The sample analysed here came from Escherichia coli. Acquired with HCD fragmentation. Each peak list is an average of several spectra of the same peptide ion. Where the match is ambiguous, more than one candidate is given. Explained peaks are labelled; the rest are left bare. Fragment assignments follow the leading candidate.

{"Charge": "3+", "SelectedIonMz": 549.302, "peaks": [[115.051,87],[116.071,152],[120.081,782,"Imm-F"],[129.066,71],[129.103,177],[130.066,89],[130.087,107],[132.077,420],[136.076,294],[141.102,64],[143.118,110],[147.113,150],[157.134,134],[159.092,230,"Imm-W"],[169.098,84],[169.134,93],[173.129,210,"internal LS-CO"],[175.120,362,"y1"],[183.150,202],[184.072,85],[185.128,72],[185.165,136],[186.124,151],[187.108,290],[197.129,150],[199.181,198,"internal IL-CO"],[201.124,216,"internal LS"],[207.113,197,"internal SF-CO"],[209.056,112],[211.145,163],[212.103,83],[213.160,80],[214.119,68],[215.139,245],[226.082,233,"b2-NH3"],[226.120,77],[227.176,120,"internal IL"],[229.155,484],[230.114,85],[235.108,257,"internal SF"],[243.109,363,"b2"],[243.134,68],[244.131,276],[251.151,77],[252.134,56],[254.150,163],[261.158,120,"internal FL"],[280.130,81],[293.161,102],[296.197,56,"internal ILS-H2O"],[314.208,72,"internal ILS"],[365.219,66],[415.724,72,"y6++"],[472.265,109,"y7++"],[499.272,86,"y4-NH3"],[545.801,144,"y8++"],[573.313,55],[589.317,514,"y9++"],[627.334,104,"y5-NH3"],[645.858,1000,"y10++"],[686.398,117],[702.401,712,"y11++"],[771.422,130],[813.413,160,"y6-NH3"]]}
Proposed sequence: NQILSFLWQANRR [secure, 99%]
Explained intensity: 53%; Bond coverage: 7 of 12; From protein: Nitrate/nitrite sensor protein NarX (narX, P0AFA2); Protein positions: 245-257; Organism: Escherichia coli; Residues the ladder does not order: N1-Q2, W8-R12